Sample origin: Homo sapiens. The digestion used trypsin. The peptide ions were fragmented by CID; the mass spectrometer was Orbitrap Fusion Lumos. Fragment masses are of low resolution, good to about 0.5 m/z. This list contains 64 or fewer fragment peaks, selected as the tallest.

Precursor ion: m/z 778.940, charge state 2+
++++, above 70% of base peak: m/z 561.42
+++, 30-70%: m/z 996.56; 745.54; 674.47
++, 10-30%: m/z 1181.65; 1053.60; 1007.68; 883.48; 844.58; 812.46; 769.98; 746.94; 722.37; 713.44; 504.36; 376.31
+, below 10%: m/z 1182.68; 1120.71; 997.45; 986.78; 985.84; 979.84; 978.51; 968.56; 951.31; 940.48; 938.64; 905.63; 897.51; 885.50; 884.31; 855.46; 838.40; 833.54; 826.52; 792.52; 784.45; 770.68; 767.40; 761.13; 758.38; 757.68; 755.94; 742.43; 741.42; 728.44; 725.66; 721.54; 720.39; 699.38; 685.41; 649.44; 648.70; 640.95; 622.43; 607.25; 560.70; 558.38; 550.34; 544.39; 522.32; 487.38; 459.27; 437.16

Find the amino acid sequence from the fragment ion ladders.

For precursor m/z 778.940 and charge 2+: neutral mass 1555.865 Da.

y ions in order from the C-terminus, measured from water plus a proton (19.018):
y1 376.31: +357.29 = K(+229.16)
y2 504.36: +128.05 = Q
y3 561.42: +57.06 = G
y4 674.47: +113.05 = L/I
y5 745.54: +71.07 = A
y6 844.58: +99.04 = V
y7 1007.68: +163.10 = Y
y8 1120.71: +113.03 = L/I
Mass difference, last y ion to MH+: 436.16 = residues left unassigned

b series from the N-terminal end, starting value H+ (1.007):
b? 437.16: +436.15 = residues left unassigned
b? 550.34: +113.18 = L/I
b? 713.44: +163.10 = Y
b? 812.46: +99.02 = V
b? 883.48: +71.02 = A
b? 996.56: +113.08 = L/I
b? 1053.60: +57.04 = G
b? 1181.65: +128.05 = Q
Remainder from the last b ion to MH+ minus water: 357.21 = K(+229.16)

These singly charged ions give only part of the sequence: (436.15 Da)LYVALGQK(tmt). Any L could be I.

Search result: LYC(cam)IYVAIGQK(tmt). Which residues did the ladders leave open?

436.15 Da is LYC(cam), whose residues add up to 436.178.
The whole peptide comes to 1555.864 Da, against 1555.865 measured.

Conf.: 0.99
Peak labels: 376.31 = y1, 437.16 = b3, 487.38 = y2-NH3, 504.36 = y2, 522.32 = a4, 544.39 = y3-NH3, 550.34 = b4, 561.42 = y3, 640.95 = y9^2, 674.47 = y4, 685.41 = a5, 713.44 = b5, 722.37 = y10^2, 728.44 = y5-NH3, 745.54 = y5, 769.98 = precursor-H2O^2, 784.45 = a6, 812.46 = b6, 844.58 = y6, 855.46 = a7, 883.48 = b7, 884.31 = b7 M+1, 968.56 = a8, 978.51 = b8-H2O, 996.56 = b8, 997.45 = b8 M+1, 1007.68 = y7, 1053.60 = b9, 1120.71 = y8, 1181.65 = b10, 1182.68 = b10 M+1